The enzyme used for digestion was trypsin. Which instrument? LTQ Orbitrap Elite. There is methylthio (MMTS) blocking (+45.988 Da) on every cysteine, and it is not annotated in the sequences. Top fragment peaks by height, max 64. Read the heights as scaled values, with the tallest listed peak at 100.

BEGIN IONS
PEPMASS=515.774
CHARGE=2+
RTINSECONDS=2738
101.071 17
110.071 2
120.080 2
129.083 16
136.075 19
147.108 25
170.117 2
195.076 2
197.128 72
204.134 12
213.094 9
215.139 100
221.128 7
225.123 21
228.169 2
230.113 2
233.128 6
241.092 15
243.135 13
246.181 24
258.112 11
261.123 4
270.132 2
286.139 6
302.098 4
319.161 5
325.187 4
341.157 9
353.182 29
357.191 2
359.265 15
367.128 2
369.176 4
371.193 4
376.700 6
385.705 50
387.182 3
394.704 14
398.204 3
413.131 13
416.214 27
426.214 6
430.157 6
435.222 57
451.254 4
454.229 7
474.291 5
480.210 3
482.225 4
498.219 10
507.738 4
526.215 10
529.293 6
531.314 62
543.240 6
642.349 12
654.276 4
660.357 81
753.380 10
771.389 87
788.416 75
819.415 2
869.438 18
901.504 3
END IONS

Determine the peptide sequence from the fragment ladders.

The neutral mass calculated from the precursor m/z 515.774 and charge 2+ is 1029.533 Da.

y series (read from the C-terminus; start 19.018, water plus a proton):
y2 246.181: +227.163 = a gap that may be K + V (this step gives no order)
y3 359.265: +113.084 = L/I
y4 474.291: +115.026 = D
y5 531.314: +57.023 = G
y6 660.357: +129.043 = E
y7 788.416: +128.059 = Q
y8 901.504: +113.088 = L/I
Difference between MH+ and the last y ion: 129.04 = E

b ions, from the N-terminus, starting at a proton (1.007):
b2 243.135: +242.128 = a gap that may be E + L/I, or K + N (this step gives no order)
b3 371.193: +128.058 = Q

These steps get as far as ELQEGDL{227.163}, leaving the gaps open. L stands for leucine or isoleucine, which have the same mass.

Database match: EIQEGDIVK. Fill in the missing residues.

227.163 Da is VK, whose residues add up to 227.163.
Whole peptide: calculated 1029.534 Da, measured 1029.533.

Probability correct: 99%
Marked peaks: 101.071 (Q immonium), 215.139 (a2), 225.123 (b2-H2O), 228.169 (y2-H2O), 243.135 (b2), 246.181 (y2), 286.139 (internal GDI), 302.098 (internal EGD), 353.182 (b3-H2O), 359.265 (y3), 371.193 (b3), 385.705 (y7-H2O²⁺), 430.157 (internal QEGD), 451.254 (y8²⁺), 474.291 (y4), 482.225 (b4-H2O), 531.314 (y5), 642.349 (y6-H2O), 654.276 (b6-H2O), 660.357 (y6), 771.389 (y7-NH3), 788.416 (y7), 901.504 (y8)